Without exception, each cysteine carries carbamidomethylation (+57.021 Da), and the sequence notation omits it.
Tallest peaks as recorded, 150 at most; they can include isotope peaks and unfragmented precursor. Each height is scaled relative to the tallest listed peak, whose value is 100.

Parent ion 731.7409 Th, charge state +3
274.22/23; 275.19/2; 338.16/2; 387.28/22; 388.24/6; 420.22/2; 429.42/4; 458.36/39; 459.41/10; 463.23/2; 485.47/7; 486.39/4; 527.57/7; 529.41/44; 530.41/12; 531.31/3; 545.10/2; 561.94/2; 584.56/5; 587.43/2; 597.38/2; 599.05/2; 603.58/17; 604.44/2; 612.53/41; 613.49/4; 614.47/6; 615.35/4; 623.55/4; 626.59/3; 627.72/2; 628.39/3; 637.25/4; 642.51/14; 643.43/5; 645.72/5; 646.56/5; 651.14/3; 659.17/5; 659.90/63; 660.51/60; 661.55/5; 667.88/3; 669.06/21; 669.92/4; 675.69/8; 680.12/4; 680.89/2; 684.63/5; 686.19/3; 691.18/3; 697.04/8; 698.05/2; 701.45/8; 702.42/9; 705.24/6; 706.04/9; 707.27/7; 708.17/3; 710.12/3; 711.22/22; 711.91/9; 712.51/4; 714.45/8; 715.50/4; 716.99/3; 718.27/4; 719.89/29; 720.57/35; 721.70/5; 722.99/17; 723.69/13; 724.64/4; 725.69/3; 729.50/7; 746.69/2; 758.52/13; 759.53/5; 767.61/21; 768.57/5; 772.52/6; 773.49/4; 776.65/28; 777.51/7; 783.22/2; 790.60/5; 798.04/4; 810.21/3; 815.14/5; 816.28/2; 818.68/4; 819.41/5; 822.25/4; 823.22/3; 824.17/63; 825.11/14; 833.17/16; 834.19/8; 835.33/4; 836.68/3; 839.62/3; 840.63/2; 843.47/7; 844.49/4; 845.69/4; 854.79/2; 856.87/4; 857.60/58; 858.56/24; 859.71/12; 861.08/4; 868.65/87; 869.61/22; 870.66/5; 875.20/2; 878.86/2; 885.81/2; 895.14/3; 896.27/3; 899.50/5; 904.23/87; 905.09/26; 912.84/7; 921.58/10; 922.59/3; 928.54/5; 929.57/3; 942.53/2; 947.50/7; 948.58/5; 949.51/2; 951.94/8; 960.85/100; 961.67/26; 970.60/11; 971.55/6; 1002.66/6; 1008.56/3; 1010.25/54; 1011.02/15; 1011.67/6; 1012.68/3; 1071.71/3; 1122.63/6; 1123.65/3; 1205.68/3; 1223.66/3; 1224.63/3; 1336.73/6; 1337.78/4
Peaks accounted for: y2 (274.22), y3 (387.28), y3 iso1 (388.24), y4 (458.36), y4 iso1 (459.41), b3 (463.23), y5 (529.41), y5 iso1 (530.41), b10-H2O^2+ (603.58), b10^2+ (612.53), y6 (642.51), y6 iso1 (643.43), b11-H2O^2+ (659.90), b11^2+ (669.06), y7 (729.50), b6 (758.52), b6 iso1 (759.53), b13-H2O^2+ (767.61), b13^2+ (776.65), b14-H2O^2+ (824.17), b14^2+ (833.17), y8 (857.60), y8 iso1 (858.56), b15^2+ (868.65), b16^2+ (904.23), b17^2+ (960.85), y9 (970.60), y9 iso1 (971.55), b8 (1008.56), b18^2+ (1010.25), y10 (1071.71), b9 (1122.63), b9 iso1 (1123.65), b10 (1223.66), b11 (1336.73), b11 iso1 (1337.78)
Proposed sequence: (carb)-QYKPVVYSNTIQSLAAIVR
Conf.: 80%

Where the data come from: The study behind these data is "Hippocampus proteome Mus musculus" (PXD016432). This sample is of Mus musculus origin. Proteins were cut into peptides with trypsin. Fragment spectra were generated by CID and measured on Orbitrap Fusion ETD. Expect fragment mass errors of up to 0.5 m/z.